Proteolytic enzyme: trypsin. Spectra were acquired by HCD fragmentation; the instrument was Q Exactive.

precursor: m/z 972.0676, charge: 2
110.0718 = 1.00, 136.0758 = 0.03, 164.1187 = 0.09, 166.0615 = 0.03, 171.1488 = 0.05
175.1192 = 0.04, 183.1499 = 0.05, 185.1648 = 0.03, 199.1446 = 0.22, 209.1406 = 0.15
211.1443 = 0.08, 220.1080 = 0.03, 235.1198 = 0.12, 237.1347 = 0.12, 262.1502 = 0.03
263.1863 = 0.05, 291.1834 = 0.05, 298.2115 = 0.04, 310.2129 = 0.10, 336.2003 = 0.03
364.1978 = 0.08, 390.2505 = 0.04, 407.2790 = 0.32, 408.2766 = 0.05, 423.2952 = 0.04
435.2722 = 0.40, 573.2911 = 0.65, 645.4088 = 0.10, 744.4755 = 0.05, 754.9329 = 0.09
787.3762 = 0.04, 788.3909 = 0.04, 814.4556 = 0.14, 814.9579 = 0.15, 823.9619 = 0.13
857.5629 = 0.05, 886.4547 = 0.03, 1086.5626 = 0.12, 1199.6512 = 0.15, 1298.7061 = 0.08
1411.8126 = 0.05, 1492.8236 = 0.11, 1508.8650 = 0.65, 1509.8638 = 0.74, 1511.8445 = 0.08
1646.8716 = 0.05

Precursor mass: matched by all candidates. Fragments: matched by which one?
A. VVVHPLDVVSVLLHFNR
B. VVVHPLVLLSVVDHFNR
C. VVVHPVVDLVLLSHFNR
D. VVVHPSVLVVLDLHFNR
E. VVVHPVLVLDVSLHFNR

Choice B, VVVHPLVLLSVVDHFNR. The matched b and y ions number 10 for A, 16 for B, 8 for C, 8 for D and 10 for E.

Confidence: 99%
Peak identities: 110.0718 imm H; 171.1488 a2; 175.1192 y1; 183.1499 internal PL-CO; 199.1446 b2; 209.1406 internal VH-CO; 211.1443 internal PL; 235.1198 internal HP; 237.1347 internal VH; 298.2115 b3; 310.2129 internal PLV; 336.2003 internal VVH; 407.2790 a4; 423.2952 internal PLVL; 435.2722 b4; 573.2911 y4; 645.4088 b6; 744.4755 b7; 754.9329 y13²⁺; 787.3762 y6; 814.4556 y14-H2O²⁺; 814.9579 y14-NH3²⁺; 857.5629 b8; 886.4547 y7; 1086.5626 y9; 1199.6512 y10; 1298.7061 y11; 1411.8126 y12; 1508.8650 y13; 1509.8638 y13 13C